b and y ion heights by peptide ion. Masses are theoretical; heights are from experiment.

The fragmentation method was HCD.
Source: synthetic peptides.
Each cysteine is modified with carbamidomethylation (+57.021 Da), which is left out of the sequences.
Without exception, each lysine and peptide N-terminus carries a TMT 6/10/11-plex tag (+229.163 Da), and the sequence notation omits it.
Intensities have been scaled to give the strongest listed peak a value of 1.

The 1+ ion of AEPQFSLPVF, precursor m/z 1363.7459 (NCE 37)
265.1547|0.020 y2
301.2073|0.310 b1
362.2074|0.040 y3
430.2499|1.000 b2
527.3027|0.120 b3
655.3613|0.480 b4
802.4297|0.420 b5
889.4617|0.500 b6
1002.5458|0.100 b7
1099.5985|0.010 b8

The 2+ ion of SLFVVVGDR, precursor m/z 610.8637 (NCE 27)
175.1190|1.000 y1
290.1459|0.010 y2
317.2022|0.190 b1
347.1674|0.050 y3
430.2863|0.110 b2
446.2358|0.020 y4
545.3042|0.050 y5
577.3547|0.120 b3
644.3726|0.060 y6
676.4232|0.150 b4
775.4915|0.140 b5
791.4410|0.060 y7
874.5599|0.090 b6
904.5251|0.050 y8
931.5814|0.020 b7
1046.6084|0.220 b8

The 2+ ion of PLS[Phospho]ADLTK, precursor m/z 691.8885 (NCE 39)
327.2230|0.100 b1
376.2757|1.000 y1
440.3070|0.590 b2
477.3234|0.500 y2
590.4075|0.990 y3
705.4344|0.220 y4
776.4716|0.230 y5
793.3694|0.040 b5

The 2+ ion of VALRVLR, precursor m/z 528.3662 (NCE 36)
175.1190|1.000 y1
288.2030|0.079 y2
329.2386|0.355 b1
335.2341|0.276 b4 2+
364.2505|0.026 y6 2+
384.7683|0.079 b5 2+
387.2714|0.132 y3
400.2757|0.263 b2
441.3103|0.197 b6 2+
513.3598|0.197 b3
543.3726|0.026 y4
656.4566|0.039 y5
669.4609|0.132 b4
727.4937|0.276 y6
768.5293|0.105 b5
881.6134|0.592 b6

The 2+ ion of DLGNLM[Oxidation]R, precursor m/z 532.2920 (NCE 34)
175.1190|1.000 y1
322.1544|0.020 y2
345.1971|0.660 b1
435.2384|0.020 y3
458.2812|0.160 b2
515.3027|0.180 b3
549.2814|0.010 y4
606.3028|0.050 y5
629.3456|0.750 b4
719.3868|0.120 y6
742.4297|0.480 b5
889.4651|0.080 b6